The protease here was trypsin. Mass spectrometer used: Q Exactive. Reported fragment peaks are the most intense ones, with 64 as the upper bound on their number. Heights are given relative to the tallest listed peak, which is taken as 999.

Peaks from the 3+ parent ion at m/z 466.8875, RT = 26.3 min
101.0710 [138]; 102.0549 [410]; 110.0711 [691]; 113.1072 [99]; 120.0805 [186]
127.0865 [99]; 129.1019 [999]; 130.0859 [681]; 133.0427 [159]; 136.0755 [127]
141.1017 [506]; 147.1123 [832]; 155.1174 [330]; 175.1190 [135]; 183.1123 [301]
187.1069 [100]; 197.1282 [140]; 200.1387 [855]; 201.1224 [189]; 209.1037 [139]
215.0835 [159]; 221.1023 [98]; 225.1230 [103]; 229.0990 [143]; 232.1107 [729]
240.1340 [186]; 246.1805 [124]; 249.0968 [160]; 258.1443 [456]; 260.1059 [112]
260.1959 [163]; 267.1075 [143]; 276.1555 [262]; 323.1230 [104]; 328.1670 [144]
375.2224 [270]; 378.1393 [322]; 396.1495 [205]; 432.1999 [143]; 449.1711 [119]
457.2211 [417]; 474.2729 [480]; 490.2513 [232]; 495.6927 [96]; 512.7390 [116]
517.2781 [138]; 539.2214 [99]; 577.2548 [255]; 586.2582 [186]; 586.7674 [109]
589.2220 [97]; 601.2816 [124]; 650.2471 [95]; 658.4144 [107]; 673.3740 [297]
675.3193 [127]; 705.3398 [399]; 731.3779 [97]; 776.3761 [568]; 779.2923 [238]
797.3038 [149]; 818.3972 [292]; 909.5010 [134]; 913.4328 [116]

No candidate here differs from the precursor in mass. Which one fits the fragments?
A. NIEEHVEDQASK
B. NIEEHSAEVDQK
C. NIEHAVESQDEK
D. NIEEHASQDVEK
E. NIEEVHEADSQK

It is D, NIEEHASQDVEK. Counting the matched b and y ions gives 5 for A, 5 for B, 3 for C, 9 for D and 4 for E.

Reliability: 0.99
Identified fragments:
- 101.0710: imm Q
- 102.0549: imm E
- 110.0711: imm H
- 129.1019: y1-H2O
- 130.0859: y1-NH3
- 147.1123: y1
- 200.1387: a2
- 258.1443: y2-H2O
- 276.1555: y2
- 375.2224: y3
- 378.1393: internal EEH-H2O
- 396.1495: internal EEH
- 457.2211: y8++
- 490.2513: y4
- 512.7390: y9-H2O++
- 577.2548: y10-H2O++
- 586.2582: y10++
- 601.2816: y5-NH3
- 705.3398: y6
- 776.3761: y7
- 913.4328: y8